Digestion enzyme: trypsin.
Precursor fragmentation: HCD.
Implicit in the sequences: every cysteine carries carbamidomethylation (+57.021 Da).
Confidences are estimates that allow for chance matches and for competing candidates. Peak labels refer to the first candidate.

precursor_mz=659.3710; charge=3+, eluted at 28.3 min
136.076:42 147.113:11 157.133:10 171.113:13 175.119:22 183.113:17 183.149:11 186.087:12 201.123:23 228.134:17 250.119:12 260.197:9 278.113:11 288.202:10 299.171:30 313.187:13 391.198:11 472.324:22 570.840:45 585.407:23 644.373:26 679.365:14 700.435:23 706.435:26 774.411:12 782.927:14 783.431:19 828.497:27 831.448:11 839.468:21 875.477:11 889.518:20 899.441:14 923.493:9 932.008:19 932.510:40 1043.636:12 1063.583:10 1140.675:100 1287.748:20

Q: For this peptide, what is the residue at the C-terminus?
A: R, arginine.

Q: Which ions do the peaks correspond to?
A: y1+ = 175.119, y4+ = 472.324, y5+ = 585.407, y6+ = 700.435, y7+ = 828.497, y10+ = 1140.675, y10++ = 570.840, y11+ = 1287.748, y11++ = 644.373, y13++ = 782.927, y14++ = 839.468, y16++ = 932.008, b2+ = 171.113, b3+ = 299.171, y13-NH3++ = 774.411, y16-NH3++ = 923.493, int(GQ) = 186.087, int(LN) = 228.134, int(NY-CO) = 250.119, int(NY) = 278.113, int(PSK) = 313.187, int(LNY) = 391.198, Imm-Y = 136.076, y13++ isotope = 783.431, y16++ isotope = 932.510

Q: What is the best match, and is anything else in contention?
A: IGQLNYFPSKQDILLAR (confidence 0.99)

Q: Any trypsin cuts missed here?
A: The chain stayed uncut after K10, which makes 1.

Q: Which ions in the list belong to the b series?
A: b2 and b3.

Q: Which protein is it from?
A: Guanine nucleotide-binding protein subunit alpha-12 (GNA12, Q03113), residues 189 to 205.